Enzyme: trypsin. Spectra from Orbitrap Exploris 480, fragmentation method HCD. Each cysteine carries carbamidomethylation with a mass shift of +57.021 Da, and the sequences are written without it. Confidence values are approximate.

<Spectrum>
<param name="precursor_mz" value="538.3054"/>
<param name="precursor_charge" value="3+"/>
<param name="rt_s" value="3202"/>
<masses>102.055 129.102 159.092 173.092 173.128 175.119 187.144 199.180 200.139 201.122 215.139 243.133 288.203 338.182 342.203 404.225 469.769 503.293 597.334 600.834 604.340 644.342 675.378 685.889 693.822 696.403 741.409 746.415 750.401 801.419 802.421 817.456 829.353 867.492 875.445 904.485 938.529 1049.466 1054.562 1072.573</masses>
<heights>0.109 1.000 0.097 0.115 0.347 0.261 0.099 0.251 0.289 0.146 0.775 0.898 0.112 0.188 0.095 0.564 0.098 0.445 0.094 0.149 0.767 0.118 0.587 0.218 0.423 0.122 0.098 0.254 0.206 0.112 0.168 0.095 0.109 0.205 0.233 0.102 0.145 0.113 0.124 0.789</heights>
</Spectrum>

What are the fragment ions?
y1 175.119, y3 404.225, y4 503.293, y5 604.340, y6 675.378, y7 746.415, y8 817.456, y9 904.485, y11 1072.573, y12++ 600.834, y14++ 685.889, b2 243.133, b3 342.203, b9 867.492, b10 938.529, b10++ 469.769, y11-H2O 1054.562, y15-H2O++ 741.409, a2 215.139, int(AT) 173.092, int(TV-CO) 173.128, int(AK) 200.139, int(TV) 201.122, immonium E 102.055

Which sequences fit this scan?
IEVAKPASAAATVTQR [99%]

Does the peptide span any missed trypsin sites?
No missed sites.

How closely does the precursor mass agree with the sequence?
The theoretical value, m/z 538.3054, yields a relative error of 0.0 ppm.

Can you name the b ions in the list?
b2, b3, b9 and b10.

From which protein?
DEAD-box ATP-dependent RNA helicase RhpA (A4U53_18400, A0A179BU31, Rhizobium leguminosarum), residues 212 to 227; the same sequence is also encoded elsewhere (other genes: 11).